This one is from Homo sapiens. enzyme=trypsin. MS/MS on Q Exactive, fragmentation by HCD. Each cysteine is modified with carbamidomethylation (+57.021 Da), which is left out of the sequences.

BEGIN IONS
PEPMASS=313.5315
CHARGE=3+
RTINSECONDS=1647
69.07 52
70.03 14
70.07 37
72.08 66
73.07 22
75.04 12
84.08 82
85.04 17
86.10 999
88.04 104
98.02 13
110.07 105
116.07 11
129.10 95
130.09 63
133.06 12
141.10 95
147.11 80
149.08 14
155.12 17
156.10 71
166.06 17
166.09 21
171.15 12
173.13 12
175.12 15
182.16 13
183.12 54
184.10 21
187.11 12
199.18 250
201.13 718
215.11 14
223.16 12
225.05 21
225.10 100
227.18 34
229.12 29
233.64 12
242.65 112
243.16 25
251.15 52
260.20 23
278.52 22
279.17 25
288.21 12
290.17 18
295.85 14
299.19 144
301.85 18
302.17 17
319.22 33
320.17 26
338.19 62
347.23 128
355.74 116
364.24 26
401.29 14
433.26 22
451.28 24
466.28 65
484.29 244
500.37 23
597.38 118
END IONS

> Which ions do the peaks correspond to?
147.11  y1 +K
260.20  y2 +L
347.23  y3 +S
484.29  y4 +H
242.65  y4^2
597.38  y5 +I
299.19  y5^2
355.74  y6^2 +I
229.12  b2 +DI
129.10  y1-18
130.09  y1-17
466.28  y4-18
233.64  y4-18^2
88.04  a1
201.13  a2
199.18  internal II-28
223.16  internal IH-28
225.10  internal HS
227.18  internal II
251.15  internal IH
320.17  internal IHS-18
338.19  internal IHS
364.24  internal IIH
84.08  imm. K-17
86.10  imm. L/I
110.07  imm. H

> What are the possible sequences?
DIIIHSLK
Assignment confidence: 0.99
Also possible: nothing close

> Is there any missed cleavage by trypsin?
There are none.